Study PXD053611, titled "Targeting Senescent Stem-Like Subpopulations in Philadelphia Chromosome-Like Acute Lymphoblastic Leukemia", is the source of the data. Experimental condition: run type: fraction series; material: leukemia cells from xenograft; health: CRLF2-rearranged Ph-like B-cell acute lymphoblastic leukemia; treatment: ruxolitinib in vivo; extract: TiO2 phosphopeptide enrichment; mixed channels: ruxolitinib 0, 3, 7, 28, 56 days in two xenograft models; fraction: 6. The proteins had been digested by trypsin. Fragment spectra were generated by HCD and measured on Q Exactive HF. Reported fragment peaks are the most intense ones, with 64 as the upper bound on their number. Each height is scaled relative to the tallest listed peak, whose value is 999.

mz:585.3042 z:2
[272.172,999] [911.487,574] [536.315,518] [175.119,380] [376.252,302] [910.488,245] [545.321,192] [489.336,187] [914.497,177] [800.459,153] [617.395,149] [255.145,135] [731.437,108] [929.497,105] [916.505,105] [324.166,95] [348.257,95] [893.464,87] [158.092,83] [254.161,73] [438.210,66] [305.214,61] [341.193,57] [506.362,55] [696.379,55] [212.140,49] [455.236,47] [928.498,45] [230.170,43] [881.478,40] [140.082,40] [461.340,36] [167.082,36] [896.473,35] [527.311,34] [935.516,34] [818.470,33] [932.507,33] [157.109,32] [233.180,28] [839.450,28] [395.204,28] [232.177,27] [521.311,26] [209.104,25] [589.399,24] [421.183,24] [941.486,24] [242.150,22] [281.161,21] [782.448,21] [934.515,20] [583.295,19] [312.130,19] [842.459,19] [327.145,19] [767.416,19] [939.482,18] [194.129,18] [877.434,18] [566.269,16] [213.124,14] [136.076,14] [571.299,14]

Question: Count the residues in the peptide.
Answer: Residue count: 7.

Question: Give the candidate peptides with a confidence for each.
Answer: [TMTpro]-ALQNS[Phospho]PR (99%)

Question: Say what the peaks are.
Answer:
157.109 y(1)-H2O
158.092 y(1)-NH3
175.119 y(1)
242.150 internal-LQ
254.161 y(2)-H2O
255.145 y(2)-NH3
272.172 y(2)
305.214 intact tag
341.193 y(3)-H3PO4
348.257 a(1)
376.252 b(1)
455.236 y(4)-H3PO4
461.340 a(2)
489.336 b(2)
536.315 precursor-H3PO4²⁺
583.295 y(5)-H3PO4
589.399 a(3)
617.395 b(3)
696.379 y(6)-H3PO4
731.437 b(4)
800.459 b(5)-H3PO4

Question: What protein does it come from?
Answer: Transcriptional regulator ERG (Erg, P81270), residues 218 to 224.

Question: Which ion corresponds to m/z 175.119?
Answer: mz=175.119; ion=y(1); description=the last residue (R), charge 1+

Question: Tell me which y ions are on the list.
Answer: y1 and y2.

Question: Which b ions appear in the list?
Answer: b1, b2, b3 and b4.